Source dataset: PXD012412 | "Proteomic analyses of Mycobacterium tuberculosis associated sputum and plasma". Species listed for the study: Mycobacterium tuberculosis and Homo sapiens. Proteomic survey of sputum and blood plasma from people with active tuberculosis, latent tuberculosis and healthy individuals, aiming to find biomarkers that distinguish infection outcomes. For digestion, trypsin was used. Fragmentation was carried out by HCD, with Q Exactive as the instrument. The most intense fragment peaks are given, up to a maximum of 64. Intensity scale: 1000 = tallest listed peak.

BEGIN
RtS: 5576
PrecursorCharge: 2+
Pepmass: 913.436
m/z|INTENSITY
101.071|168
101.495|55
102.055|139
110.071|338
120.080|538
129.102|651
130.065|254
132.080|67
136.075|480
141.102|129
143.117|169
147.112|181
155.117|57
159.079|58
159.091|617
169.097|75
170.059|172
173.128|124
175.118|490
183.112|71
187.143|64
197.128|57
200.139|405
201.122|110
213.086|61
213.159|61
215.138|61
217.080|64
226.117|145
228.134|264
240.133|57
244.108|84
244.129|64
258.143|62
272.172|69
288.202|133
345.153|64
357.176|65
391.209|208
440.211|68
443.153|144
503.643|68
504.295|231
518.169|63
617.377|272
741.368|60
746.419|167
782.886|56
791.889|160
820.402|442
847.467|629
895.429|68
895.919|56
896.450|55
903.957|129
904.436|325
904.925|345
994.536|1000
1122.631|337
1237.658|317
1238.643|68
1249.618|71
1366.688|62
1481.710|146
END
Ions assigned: immonium E (102.06), immonium F (120.08), immonium W (159.09), y1 (175.12), internal-TD (217.08), b2 (244.11), internal-DK (244.13), y2 (288.20), b3 (345.15), y3 (391.21), y4 (504.30), y5 (617.38), y12++ (741.37), y6 (746.42), y13-H2O++ (782.89), y13++ (791.89), y14++ (820.40), y7 (847.47), precursor-H2O++ (904.44), precursor-NH3++ (904.93), y8 (994.54), y9 (1122.63), y10 (1237.66), y11 (1366.69), y12 (1481.71)
Interpretation: WGTDEDKFTEILCLR
ID confidence: 99%
Alternatives: none found
PTMs: none; Calculated monoisotopic mass: 1824.8716 Da; Explained intensity: 57%; Bonds covered: 14 of 14; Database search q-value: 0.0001; Protein match: Annexin A3 (ANXA3, P12429); Residues: 190-204; Observed mass: 1824.857 Da; Residues the ladder does not order: none